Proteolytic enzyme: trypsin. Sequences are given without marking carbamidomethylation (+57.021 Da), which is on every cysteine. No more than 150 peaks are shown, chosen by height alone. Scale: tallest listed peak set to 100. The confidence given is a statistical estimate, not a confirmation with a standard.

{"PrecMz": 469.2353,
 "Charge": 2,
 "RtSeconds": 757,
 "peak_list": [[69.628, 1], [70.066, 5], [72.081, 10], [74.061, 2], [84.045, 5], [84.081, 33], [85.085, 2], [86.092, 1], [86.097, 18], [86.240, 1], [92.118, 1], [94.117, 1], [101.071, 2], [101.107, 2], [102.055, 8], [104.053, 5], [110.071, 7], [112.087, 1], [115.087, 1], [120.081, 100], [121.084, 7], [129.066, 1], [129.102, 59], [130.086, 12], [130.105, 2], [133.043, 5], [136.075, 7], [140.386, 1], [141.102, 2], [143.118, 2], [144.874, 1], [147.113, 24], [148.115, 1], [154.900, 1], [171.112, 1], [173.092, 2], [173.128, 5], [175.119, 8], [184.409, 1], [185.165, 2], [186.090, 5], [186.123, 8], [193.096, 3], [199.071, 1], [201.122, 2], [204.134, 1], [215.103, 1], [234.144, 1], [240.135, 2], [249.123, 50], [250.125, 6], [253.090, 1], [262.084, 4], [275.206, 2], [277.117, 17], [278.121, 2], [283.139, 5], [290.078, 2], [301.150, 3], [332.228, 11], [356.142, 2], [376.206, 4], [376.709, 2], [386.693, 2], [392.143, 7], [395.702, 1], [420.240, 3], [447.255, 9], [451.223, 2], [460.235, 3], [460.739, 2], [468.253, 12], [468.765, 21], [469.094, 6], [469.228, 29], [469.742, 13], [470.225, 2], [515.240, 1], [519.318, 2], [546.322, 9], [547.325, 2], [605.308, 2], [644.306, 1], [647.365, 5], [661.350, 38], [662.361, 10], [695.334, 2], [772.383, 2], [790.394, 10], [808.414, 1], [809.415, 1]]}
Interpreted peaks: 72.08 is Imm-V; 84.05 is Imm-E-H2O; 84.08 is Imm-K-NH3; 85.09 is Imm-K-NH3 M+1; 101.11 is Imm-K; 102.06 is Imm-E; 120.08 is Imm-F; 121.08 is Imm-F M+1; 129.10 is y1-H2O; 130.09 is y1-NH3; 130.11 is y1-H2O M+1; 147.11 is y1; 148.12 is y1 M+1; 186.12 is int(GK); 215.10 is int(DV); 249.12 is a2; 250.13 is a2 M+1; 275.21 is y2; 277.12 is b2; 278.12 is b2 M+1; 301.15 is int(DGK); 332.23 is y3; 386.69 is y7-H2O++; 392.14 is b3; 395.70 is y7++; 447.26 is y4; 546.32 is y5; 547.33 is y5 M+1; 661.35 is y6; 772.38 is y7-H2O; 790.39 is y7
First choice: FEDVDGKK, 0.99
Theoretical neutral mass: 936.4553 Da | Precursor error: +0.8 ppm | Explained intensity: 65% | Backbone bonds with an ion: 7 of 7 | Neutral mass: 936.456 Da